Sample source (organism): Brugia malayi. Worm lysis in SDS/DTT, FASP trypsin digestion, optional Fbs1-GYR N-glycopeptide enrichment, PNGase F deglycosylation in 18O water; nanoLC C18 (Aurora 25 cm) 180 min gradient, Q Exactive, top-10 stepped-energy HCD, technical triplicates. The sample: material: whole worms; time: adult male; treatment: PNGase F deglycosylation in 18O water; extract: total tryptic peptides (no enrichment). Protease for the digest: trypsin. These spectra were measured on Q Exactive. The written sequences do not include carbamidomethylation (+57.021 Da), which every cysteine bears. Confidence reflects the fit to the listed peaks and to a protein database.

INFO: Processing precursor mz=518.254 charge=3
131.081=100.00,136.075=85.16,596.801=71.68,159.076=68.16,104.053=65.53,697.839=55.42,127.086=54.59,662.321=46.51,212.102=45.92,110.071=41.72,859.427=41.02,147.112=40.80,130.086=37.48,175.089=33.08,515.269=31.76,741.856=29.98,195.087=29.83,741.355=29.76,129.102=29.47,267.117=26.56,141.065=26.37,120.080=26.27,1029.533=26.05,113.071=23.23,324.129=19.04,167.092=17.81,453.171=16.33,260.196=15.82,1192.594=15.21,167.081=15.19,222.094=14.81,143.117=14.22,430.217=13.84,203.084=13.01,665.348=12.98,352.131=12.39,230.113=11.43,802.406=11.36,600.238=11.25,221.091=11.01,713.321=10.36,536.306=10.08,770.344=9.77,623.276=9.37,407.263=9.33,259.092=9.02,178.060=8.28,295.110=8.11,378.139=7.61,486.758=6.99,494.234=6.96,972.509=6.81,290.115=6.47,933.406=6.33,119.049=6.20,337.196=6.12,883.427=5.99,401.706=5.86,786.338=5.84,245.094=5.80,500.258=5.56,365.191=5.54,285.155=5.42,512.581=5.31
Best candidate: ASAMYGIGHEEFLK
Reliability: 99%
Modifications: none
Molecular formula: C70H105N17O21S
Calculated mass: 1551.7392 Da
Intensity explained: 84%
Precursor neutral mass: 1551.740 Da
Stretches of unproven order: none
Marked peaks: [(147.112, "y1"), (260.196, "y2"), (407.263, "y3"), (536.306, "y4"), (665.348, "y5"), (802.406, "y6"), (401.706, "y6^2"), (859.427, "y7"), (430.217, "y7^2"), (972.509, "y8"), (486.758, "y8^2"), (1029.533, "y9"), (515.269, "y9^2"), (1192.594, "y10"), (596.801, "y10^2"), (662.321, "y11^2"), (697.839, "y12^2"), (741.355, "y13^2"), (159.076, "b2"), (230.113, "b3"), (129.102, "y1-H2O"), (130.086, "y1-NH3"), (141.065, "b2-H2O"), (212.102, "b3-H2O"), (131.081, "a2"), (167.092, "GH-CO internal"), (175.089, "AM-CO internal"), (195.087, "GH internal"), (203.084, "AM internal"), (221.091, "YG internal"), (259.092, "EE internal"), (267.117, "MY-CO internal"), (290.115, "SAM internal"), (295.110, "MY internal"), (324.129, "GHE internal"), (352.131, "MYG internal"), (365.191, "GIGH internal"), (453.171, "GHEE internal"), (104.053, "immonium M"), (110.071, "immonium H"), (120.080, "immonium F"), (136.075, "immonium Y"), (741.856, "y13^2 13C")]